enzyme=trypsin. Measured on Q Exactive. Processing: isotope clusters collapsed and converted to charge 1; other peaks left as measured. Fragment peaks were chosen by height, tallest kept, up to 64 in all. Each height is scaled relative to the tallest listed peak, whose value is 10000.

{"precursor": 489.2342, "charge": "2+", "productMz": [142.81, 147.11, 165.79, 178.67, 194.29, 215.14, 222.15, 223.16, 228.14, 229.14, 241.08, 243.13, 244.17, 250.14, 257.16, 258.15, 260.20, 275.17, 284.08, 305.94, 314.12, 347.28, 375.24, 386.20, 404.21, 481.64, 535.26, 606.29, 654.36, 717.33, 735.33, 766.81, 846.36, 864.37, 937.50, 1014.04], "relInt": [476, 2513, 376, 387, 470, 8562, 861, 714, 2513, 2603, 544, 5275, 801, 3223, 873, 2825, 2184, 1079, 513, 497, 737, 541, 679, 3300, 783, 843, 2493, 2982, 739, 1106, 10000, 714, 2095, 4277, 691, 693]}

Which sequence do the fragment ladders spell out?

The precursor's neutral mass is 976.454 Da, given m/z 489.2342 and charge 2+.

y series, read from the C-terminus, beginning at water plus a proton (19.018):
y1 147.11: +128.09 = K
y2 275.17: +128.06 = Q
y3 404.21: +129.04 = E
y4 535.26: +131.05 = M
y5 606.29: +71.03 = A
y6 735.33: +129.04 = E
y7 864.37: +129.04 = E
End of the y ladder to MH+: 113.09 = L/I

Result: LEEAMEQK, 976.454 Da (calculated). The mass differences alone cannot distinguish L from I.

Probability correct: 99%
Identified fragments: y_1 = 147.11, y_2 = 275.17, y_3 = 404.21, y_4 = 535.26, y_5 = 606.29, y_6 = 735.33, y_7 = 864.37, b_2 = 243.13, y_2-H2O = 257.16, y_2-NH3 = 258.15, y_3-H2O = 386.20, y_6-H2O = 717.33, y_7-H2O = 846.36, a_2 = 215.14